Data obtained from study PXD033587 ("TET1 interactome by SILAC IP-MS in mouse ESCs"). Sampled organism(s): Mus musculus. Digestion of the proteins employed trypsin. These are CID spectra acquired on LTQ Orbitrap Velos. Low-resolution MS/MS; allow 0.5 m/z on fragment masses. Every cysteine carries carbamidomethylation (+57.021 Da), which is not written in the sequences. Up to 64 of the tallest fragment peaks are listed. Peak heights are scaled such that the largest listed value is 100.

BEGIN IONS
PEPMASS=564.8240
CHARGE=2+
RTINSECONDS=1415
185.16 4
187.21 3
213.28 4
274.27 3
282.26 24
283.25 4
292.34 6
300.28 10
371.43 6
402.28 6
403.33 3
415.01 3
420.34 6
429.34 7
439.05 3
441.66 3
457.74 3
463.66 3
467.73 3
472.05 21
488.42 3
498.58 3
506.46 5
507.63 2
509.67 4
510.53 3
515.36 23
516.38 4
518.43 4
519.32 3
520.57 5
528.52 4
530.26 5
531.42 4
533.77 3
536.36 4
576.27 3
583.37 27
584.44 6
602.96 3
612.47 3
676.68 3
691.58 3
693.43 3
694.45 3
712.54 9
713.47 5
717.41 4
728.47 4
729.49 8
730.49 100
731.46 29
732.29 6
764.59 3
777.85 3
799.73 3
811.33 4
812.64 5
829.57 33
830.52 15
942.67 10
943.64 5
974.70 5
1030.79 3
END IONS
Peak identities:
292.34 y2
420.34 y3
583.37 y4
730.49 y5
829.57 y6
942.67 y7
472.05 y7 2+
515.36 y8 2+
187.21 b2
300.28 b3
974.70 b8
274.27 y2-H2O
712.54 y5-H2O
282.26 b3-H2O
528.52 b5-H2O
691.58 b6-H2O
518.43 a5
584.44 y4 iso1
731.46 y5 iso1
830.52 y6 iso1
943.64 y7 iso1
What it could be:
#1 VSLVFYQHK[+8.0142] - 0.99
Mods: a heavy SILAC label on K9; Molecular formula: C48[13C]6H81N11[15N]2O13; Explained intensity: 68%; Bonds covered: 8 of 8; Organism: Mus musculus; Neutral mass: 1127.633 Da; Stretches of unproven order: none